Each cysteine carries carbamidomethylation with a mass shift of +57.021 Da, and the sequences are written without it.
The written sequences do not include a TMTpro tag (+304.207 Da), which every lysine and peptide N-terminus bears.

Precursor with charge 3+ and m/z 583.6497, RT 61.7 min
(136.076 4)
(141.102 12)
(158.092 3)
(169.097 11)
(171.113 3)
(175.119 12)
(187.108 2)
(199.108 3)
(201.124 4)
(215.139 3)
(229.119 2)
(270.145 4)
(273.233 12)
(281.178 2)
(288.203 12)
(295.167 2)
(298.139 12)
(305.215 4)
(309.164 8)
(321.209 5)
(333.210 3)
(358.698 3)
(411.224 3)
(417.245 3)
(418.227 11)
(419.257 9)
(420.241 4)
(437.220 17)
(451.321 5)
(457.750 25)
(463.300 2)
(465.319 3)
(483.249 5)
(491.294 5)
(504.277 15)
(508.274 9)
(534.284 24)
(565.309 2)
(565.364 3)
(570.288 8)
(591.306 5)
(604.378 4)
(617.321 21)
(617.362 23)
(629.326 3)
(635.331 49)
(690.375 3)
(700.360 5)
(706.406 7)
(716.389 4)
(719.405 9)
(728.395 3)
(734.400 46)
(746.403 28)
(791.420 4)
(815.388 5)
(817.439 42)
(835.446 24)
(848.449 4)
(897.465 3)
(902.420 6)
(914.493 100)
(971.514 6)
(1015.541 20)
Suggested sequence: NDTVTPAELSELR 0.99
Mods: only the fixed ones | Formula: C68[13C]7H126N18[15N]2O27 | Error: -0.2 ppm | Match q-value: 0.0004 | Protein: Phosphatidylinositol 4-kinase alpha (Pi4ka, E9Q3L2) | Position in protein: 856-868
Fragment matches: 141.102 is internal-PA-CO, 158.092 is y1-NH3, 169.097 is internal-PA, 171.113 is internal-TP-CO, 175.119 is y1, 199.108 is internal-TP, 201.124 is internal-TV, 270.145 is internal-TPA, 288.203 is y2, 298.139 is internal-PAE, 305.215 is intact tag, 411.224 is internal-PAEL, 417.245 is y3, 419.257 is b1, 457.750 is y8++, 504.277 is y4, 508.274 is y9++, 534.284 is b2, 617.321 is b3-H2O, 617.362 is y5, 635.331 is b3, 706.406 is a4, 716.389 is b4-H2O, 728.395 is y6-H2O, 734.400 is b4, 746.403 is y6, 817.439 is y7, 835.446 is b5, 897.465 is y8-NH3, 914.493 is y8, 1015.541 is y9

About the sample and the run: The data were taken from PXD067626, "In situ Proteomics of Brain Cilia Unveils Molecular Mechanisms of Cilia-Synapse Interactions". Organism(s): Mus musculus. Sample conditions: extract: streptavidin-enriched biotinylated proteins; fraction: fraction 2. Digestion protease: trypsin. Fragmentation type: HCD.